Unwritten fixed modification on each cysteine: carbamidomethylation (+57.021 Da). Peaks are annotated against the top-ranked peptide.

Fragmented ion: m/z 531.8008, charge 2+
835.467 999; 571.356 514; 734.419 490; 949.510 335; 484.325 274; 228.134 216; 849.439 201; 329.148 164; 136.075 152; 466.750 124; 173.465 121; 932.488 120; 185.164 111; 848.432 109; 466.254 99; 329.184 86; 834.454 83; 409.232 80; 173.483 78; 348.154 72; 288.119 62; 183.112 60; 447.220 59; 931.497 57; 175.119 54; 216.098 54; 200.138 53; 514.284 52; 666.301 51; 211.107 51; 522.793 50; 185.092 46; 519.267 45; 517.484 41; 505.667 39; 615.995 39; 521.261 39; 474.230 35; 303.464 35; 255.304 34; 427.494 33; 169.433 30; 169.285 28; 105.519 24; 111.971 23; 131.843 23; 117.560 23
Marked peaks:
175.12 y1
484.33 y4
571.36 y5
734.42 y6
835.47 y7
949.51 y8
228.13 b2
329.18 b3
409.23 y7-H2O++
931.50 y8-H2O
932.49 y8-NH3
466.25 y8-H2O++
466.75 y8-NH3++
211.11 b2-NH3
474.23 b4-H2O
200.14 a2
522.79 prec-H2O++
185.09 int SP
216.10 int NT
348.15 int YSP
136.08 imm Y
Candidate: INTYSPLVR
Probability correct: 99%
Mods: none
Chemical formula: C48H79N13O14
Calculated mass: 1061.5869 Da
Precursor error: +0.1 ppm
Backbone bonds with an ion: 6 of 8
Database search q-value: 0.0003
Protein's organism: Schizosaccharomyces japonicus
Neutral mass: 1061.587 Da

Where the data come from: The sample was sourced from Schizosaccharomyces japonicus. The study asks which proteins stably or transiently associate with the nuclear poly(A)-binding protein Pab2 in fission yeast Schizosaccharomyces japonicus, as part of work on Pab2's role in centromeric heterochromatin. Biotinylated proteins from a strain expressing Pab2-TurboID were compared with those from the untagged parental strain. Cells lysed in RIPA buffer; biotinylated proteins captured on streptavidin beads, trypsin-digested, desalted on SOLAµ plates; label-free nanoLC-MS/MS (Easy-nLC 1200, 60-min C18 gradient) on Orbitrap Fusion; MaxQuant search. Sample conditions: material: vegetative cells; genotype: Pab2-TurboID fusion; treatment: bait: Pab2-TurboID proximity labeling; extract: streptavidin enrichment of biotinylated proteins. Protease: trypsin. Acquisition details: instrument Orbitrap Fusion, fragmentation HCD.